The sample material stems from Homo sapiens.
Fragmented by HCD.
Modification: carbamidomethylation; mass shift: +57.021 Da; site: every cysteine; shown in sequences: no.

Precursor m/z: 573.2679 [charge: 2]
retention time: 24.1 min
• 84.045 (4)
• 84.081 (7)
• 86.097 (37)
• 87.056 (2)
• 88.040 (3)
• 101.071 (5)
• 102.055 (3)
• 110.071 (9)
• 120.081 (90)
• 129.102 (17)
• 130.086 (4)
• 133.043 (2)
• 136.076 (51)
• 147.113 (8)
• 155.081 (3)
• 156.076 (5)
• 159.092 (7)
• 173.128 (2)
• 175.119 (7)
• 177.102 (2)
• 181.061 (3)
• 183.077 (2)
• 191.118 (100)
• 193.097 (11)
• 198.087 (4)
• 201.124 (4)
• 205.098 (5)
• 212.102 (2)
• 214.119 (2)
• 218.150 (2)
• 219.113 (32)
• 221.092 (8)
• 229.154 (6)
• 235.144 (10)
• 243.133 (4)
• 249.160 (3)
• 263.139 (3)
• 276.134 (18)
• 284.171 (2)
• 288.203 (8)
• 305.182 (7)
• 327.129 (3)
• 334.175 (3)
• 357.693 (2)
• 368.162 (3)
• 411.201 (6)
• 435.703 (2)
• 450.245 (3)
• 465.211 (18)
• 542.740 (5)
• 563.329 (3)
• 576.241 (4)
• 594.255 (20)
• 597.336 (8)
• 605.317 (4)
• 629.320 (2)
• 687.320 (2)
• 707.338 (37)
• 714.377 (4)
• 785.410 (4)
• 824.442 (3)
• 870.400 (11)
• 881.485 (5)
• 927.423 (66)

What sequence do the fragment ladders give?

The precursor ion at m/z 573.2679 carries charge 2+, so its neutral mass is 1144.521 Da.

y series, read from the C-terminus, beginning at water plus a proton (19.018):
y1 147.113: +128.095 = K
y2 218.150: +71.037 = A
y3 305.182: +87.032 = S
y4 465.211: +160.029 = C(+57.02)
y5 594.255: +129.044 = E
y6 707.338: +113.083 = L/I
y7 870.400: +163.062 = Y
y8 927.423: +57.023 = G
Gap between the last y ion and the whole peptide (MH+): 218.11 = tentatively A + F, order unknown

b series, N-terminal end first, starting from the mass of a proton (1.007):
b2 219.113: +218.106 = tentatively A + F, order unknown
b3 276.134: +57.021 = G

That gives <gap 218.106>GYLECSAK; these steps do not settle the rest. Leu and Ile weigh the same, so both are written L.

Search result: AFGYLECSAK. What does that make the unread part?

The gap of 218.106 is AF, calculated 218.106.
Peptide mass: 1144.522 Da (calculated).

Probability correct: 0.99
Peak assignments: {"191.118": "a2", "120.081": "immonium F", "927.423": "y8", "136.076": "immonium Y", "86.097": "immonium L/I", "707.338": "y6", "219.113": "b2", "594.255": "y5", "465.211": "y4", "276.134": "b3", "129.102": "y1-H2O", "870.400": "y7", "193.097": "int. GY-CO", "147.113": "y1", "221.092": "int. GY", "305.182": "y3", "84.081": "immonium K-NH3", "205.098": "int. FG", "130.086": "y1-NH3", "576.241": "y5-H2O", "243.133": "int. LE", "201.124": "y2-NH3", "84.045": "immonium E-H2O", "334.175": "int. GYL", "102.055": "immonium E", "368.162": "int. FGY", "218.150": "y2", "133.043": "immonium C(cam)", "177.102": "int. FG-CO", "435.703": "y7 2+"}